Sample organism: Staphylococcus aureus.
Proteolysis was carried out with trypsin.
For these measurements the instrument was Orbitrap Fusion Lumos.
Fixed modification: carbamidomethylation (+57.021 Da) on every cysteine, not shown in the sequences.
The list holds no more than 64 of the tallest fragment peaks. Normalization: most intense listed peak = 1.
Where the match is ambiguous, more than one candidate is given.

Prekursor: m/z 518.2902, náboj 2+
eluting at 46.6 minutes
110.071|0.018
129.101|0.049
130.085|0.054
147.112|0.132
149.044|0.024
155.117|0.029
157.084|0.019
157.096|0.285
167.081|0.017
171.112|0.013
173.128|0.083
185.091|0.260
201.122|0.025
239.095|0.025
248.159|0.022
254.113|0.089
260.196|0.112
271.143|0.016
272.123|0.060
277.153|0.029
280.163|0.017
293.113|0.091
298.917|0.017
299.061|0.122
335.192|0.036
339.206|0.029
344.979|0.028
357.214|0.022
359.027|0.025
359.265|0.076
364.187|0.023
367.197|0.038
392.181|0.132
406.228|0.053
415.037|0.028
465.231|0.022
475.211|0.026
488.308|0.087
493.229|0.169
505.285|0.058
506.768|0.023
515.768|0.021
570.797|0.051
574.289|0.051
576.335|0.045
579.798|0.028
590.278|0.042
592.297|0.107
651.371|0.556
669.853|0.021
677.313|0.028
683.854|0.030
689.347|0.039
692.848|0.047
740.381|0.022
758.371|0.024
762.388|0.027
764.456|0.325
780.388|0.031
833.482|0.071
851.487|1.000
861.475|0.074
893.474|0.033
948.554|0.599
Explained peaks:
147.112: y1 +K
260.196: y2 +I
359.265: y3 +V
488.308: y4 +E
651.371: y5 +Y
764.456: y6 +I
851.487: y7 +S
185.091: b2 +SP
272.123: b3 +S
677.313: b6 +IYE
129.101: y1-H2O
130.085: y1-NH3
833.482: y7-H2O
167.081: b2-H2O
254.113: b3-H2O
367.197: b4-H2O
758.371: b7-H2O
157.096: a2
173.128: SI-CO internal
201.122: SI internal
277.153: IY internal
293.113: YE internal
364.187: SIY internal
392.181: YEV internal
493.229: SIYE internal
590.278: PSIYE internal
689.347: PSIYEV internal
Likeliest peptide: SPSIYEVIK [confident, 99%]
Molecular formula: C48H78N10O15 | Theoretical neutral mass: 1034.5648 Da | Source protein: Signal transduction protein TRAP (traP, Q7A2Q4) | Position in protein: 49-57 | Species: Staphylococcus aureus | Observed mass: 1034.566 Da